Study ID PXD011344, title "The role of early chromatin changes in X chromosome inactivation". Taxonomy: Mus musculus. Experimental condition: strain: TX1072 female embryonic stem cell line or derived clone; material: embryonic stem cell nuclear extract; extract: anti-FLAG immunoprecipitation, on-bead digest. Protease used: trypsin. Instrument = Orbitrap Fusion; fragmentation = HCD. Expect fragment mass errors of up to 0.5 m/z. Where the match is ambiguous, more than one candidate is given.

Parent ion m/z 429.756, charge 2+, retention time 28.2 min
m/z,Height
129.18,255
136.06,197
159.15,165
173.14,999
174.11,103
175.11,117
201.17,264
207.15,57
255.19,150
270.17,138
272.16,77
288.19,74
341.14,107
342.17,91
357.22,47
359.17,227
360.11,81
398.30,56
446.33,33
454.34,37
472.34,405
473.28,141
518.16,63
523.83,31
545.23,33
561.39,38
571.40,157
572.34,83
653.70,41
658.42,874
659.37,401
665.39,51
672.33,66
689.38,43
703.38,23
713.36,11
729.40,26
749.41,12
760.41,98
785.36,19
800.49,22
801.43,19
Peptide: SLSVLSPR
Chance of being right: 0.90
Other contenders: EALVSALR [0.05]
The fragments do not clearly separate these candidates.
Molecular formula: C37H67N11O12 | Backbone bonds with an ion: 6 of 7 | Order not fixed by the main ion series: S1-L2
Labelled peaks under the best match:
| m/z | ion |
|---|---|
| 173.14 | a2+ |
| 175.11 | y1+ |
| 201.17 | b2+ |
| 255.19 | y2-NH3+ |
| 270.17 | b3-H2O+ |
| 272.16 | y2+ |
| 288.19 | b3+ |
| 341.14 | y3-H2O+ |
| 359.17 | y3+ |
| 454.34 | y4-H2O+ |
| 472.34 | y4+ |
| 473.28 | y4+ iso1 |
| 571.40 | y5+ |
| 658.42 | y6+ |
| 659.37 | y6+ iso1 |